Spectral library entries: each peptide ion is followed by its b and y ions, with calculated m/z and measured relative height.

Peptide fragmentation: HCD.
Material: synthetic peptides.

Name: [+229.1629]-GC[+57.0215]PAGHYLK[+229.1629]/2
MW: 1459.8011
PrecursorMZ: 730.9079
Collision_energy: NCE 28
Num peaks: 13
376.276 85 y1
447.222 100 b2
489.360 42 y2
507.800 18 y7^2
587.816 16 y8^2
615.312 33 b4
652.423 35 y3
672.334 25 b5
809.393 41 b6
846.503 26 y5
972.456 24 b7
1014.593 79 y7
1085.540 26 b8

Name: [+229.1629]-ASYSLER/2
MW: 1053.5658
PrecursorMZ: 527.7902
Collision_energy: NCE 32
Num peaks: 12
175.119 100 y1
301.207 13 b1
304.162 3 y2
388.239 7 b2
417.246 1 y3
504.278 4 y4
551.303 13 b3
638.335 37 b4
667.341 4 y5
751.419 33 b5
754.373 12 y6
880.461 49 b6

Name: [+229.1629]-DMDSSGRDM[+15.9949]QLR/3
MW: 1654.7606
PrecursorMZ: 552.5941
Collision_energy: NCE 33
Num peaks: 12
175.119 29 y1
345.197 12 b1
416.262 6 y3
476.238 12 b2
489.729 6 b7^2
533.259 100 y9^2
547.243 47 b8^2
563.297 12 y4
591.265 88 b3
678.297 12 b4
684.790 12 b10^2
741.332 6 b11^2

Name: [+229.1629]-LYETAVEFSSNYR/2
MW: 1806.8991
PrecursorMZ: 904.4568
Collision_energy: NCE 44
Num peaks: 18
175.119 67 y1
338.182 19 y2
343.254 100 b1
452.225 7 y3
506.318 44 b2
539.257 7 y4
626.289 5 y5
635.360 73 b3
736.408 67 b4
773.358 19 y6
807.445 66 b5
902.400 4 y7
906.513 23 b6
1001.469 5 y8
1035.556 13 b7
1072.506 6 y9
1173.553 4 y10
1465.659 3 y12

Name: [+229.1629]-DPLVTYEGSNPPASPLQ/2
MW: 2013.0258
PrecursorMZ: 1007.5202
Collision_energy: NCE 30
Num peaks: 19
147.076 22 y1
260.160 11 y2
345.197 20 b1
357.213 54 y3
444.245 20 y4
555.334 8 b3
612.335 8 y6
654.402 24 b4
709.388 100 y7
755.450 15 b5
823.431 4 y8
918.513 10 b6
1047.556 19 b7
1104.578 7 b8
1191.609 15 b9
1305.652 78 b10
1402.705 4 b11
1570.795 4 b13
1657.827 8 b14

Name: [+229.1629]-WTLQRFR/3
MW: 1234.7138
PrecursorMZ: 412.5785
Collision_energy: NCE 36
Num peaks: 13
175.119 80 y1
239.648 4 y3^2
303.677 3 y4^2
322.187 35 y2
410.743 22 y6^2
416.250 49 b1
457.774 14 b5^2
517.297 100 b2
606.347 5 y4
630.381 16 b3
719.431 4 y5
758.440 6 b4
820.479 13 y6

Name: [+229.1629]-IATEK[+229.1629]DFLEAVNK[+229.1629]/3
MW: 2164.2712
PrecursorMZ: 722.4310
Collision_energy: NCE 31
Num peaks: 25
343.254 21 b1
376.276 12 y1
414.291 7 b2
490.319 30 y2
501.323 8 b5^2
515.339 4 b3
558.837 100 b6^2
589.387 16 y3
632.371 31 b7^2
644.382 8 b4
660.424 29 y4
688.913 42 b8^2
753.434 65 b9^2
761.456 17 y9^2
788.953 44 b10^2
789.467 42 y5
825.977 6 y10^2
838.487 29 b11^2
876.501 12 y11^2
895.509 14 b12^2
902.551 12 y6
912.019 40 y12^2
1049.619 29 y7
1164.646 4 y8
1675.967 2 b11

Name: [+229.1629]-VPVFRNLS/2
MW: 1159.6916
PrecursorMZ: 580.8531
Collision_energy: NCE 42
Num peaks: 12
219.134 3 y2
329.239 93 b1
414.768 26 b5^2
426.291 7 b2
471.790 22 b6^2
489.278 7 y4
525.360 47 b3
528.332 3 b7^2
636.346 11 y5
672.428 15 b4
735.415 7 y6
832.468 100 y7

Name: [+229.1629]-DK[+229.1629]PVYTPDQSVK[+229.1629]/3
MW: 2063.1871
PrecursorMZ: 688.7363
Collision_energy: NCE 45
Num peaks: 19
345.197 71 b1
351.731 33 b2^2
376.276 100 y1
400.258 30 b3^2
449.792 79 b4^2
451.761 4 y6^2
475.344 41 y2
531.323 40 b5^2
562.376 49 y3
581.847 18 b6^2
687.887 12 b8^2
690.435 39 y4
702.455 22 b2
805.462 19 y5
898.576 14 b4
902.514 39 y6
1003.562 6 y7
1061.640 7 b5
1162.687 4 b6

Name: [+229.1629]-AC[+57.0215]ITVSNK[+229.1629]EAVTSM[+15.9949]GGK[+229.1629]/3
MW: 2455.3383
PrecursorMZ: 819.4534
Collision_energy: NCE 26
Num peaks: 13
301.207 1 b1
490.319 1 y3
666.889 1 b8^2
724.386 1 y5
731.410 3 b9^2
766.929 3 b10^2
798.445 100 y11^2
816.463 5 b11^2
825.434 2 y6
841.961 1 y12^2
866.987 2 b12^2
910.503 1 b13^2
942.019 1 y14^2

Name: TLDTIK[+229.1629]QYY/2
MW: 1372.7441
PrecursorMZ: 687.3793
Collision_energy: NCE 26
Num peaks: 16
182.081 16 y1
215.139 34 b2
330.166 23 b3
345.145 21 y2
431.214 24 b4
451.281 8 b6^2
473.203 7 y3
515.311 17 b7^2
544.298 6 b5
596.842 32 b8^2
830.461 100 y4
901.556 44 b6
943.545 23 y5
1029.614 33 b7
1044.593 30 y6
1159.620 86 y7

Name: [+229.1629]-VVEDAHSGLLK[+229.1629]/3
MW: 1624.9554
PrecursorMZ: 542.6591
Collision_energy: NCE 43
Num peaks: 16
329.239 26 b1
330.236 3 y4^2
376.276 42 y1
428.307 16 b2
440.740 7 b6^2
484.256 7 b7^2
489.360 31 y2
512.767 7 b8^2
557.350 16 b3
569.309 1 b9^2
602.444 8 y3
659.465 25 y4
672.377 100 b4
743.414 47 b5
746.497 26 y5
883.556 1 y6

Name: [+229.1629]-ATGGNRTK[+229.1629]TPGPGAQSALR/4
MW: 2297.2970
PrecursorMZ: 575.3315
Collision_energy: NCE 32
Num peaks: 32
175.119 100 y1
288.203 4 y2
301.207 11 b1
359.240 6 y3
393.725 15 b6^2
400.225 36 y8^2
402.255 4 b2
428.735 4 y9^2
446.272 30 y4
449.270 15 b9^3
477.262 21 y10^2
500.628 36 b11^3
516.298 11 b4
527.786 4 y11^2
532.979 6 b12^3
551.986 17 b13^3
556.995 32 y14^3
574.331 23 y5
618.351 36 b15^3
633.024 13 y17^3
645.368 17 y6
647.362 53 b16^3
666.706 9 y18^3
671.041 64 b17^3
673.401 6 b9^2
706.415 9 y12^2
708.736 43 b18^3
750.438 9 b11^2
756.938 17 y13^2
799.442 26 y8
856.464 13 y9
953.516 21 y10